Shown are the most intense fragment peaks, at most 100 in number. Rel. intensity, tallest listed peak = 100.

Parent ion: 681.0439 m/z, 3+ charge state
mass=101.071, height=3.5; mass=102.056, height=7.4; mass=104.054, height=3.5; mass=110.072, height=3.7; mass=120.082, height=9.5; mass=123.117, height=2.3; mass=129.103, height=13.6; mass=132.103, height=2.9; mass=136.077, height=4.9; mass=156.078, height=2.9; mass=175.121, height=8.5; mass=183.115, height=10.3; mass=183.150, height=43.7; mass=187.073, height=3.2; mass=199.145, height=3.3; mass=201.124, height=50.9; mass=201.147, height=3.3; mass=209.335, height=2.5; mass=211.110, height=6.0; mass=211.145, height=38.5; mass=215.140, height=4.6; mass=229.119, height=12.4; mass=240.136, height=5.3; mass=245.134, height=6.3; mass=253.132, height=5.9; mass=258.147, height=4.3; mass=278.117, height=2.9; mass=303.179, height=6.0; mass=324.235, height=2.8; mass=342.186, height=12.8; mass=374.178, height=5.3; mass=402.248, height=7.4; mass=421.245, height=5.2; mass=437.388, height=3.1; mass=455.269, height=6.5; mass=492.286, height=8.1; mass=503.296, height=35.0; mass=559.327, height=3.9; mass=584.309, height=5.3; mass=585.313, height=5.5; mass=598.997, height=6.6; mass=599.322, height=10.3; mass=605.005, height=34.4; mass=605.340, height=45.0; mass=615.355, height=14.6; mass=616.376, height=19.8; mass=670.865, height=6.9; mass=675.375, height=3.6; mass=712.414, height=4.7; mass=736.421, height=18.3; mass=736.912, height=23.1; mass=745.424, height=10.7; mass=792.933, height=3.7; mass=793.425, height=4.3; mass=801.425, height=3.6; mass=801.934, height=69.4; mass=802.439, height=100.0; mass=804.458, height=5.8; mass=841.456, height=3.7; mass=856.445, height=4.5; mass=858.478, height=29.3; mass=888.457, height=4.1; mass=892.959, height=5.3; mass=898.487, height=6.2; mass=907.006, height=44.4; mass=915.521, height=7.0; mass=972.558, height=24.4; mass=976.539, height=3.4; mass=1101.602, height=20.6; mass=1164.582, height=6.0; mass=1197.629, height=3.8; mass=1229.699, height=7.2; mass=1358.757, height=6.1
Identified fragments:
mz,ion
175.121,y(1)
303.179,y(2)
402.248,y(3)
503.296,y(4)
616.376,y(5)
745.424,y(6)
802.439,y(7)
915.521,y(8)
972.558,y(9)
1101.602,y(10)
1229.699,y(11)
615.355,y(11)^2+
1358.757,y(12)
736.421,y(13)^2+
801.934,y(14)^2+
858.478,y(15)^2+
907.006,y(16)^2+
605.005,y(16)^3+
229.119,b(2)
898.487,y(8)-17
670.865,y(12)-18^2+
792.933,y(14)-18^2+
793.425,y(14)-17^2+
211.110,b(2)-18
421.245,b(4)-18
102.056,a(1)
201.124,a(2)
675.375,parent-17^3+
183.150,internal PL-28
187.073,internal EG
211.145,internal PL
215.140,internal IT
240.136,internal EK-18
245.134,internal LM
258.147,internal EK
342.186,internal PLM
374.178,internal MLE
455.269,internal PLML
712.414,internal PLMLEK
101.071,Q immonium
104.054,M immonium
605.340,y(16)^3+ iso1
Best match: EVPLMLEKEGLGEITVQR
Est. probability: 99%
Molecular formula: C89H153N23O29S
Error: +8.5 ppm
Explained intensity: 81%
Bond coverage: 16 of 17
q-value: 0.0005

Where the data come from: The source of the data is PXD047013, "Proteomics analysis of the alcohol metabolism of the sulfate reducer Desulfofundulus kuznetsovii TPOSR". The sample comes from Desulfofundulus sp. TPOSR. Recorded for this sample: strain: TPOSR (DSM 110707); genome: GCF_011393055.1; material: cells; treatment: methanol (20 mM) as electron donor; time: mid-exponential phase. The protease used was trypsin. Setup: Orbitrap Exploris 480, HCD.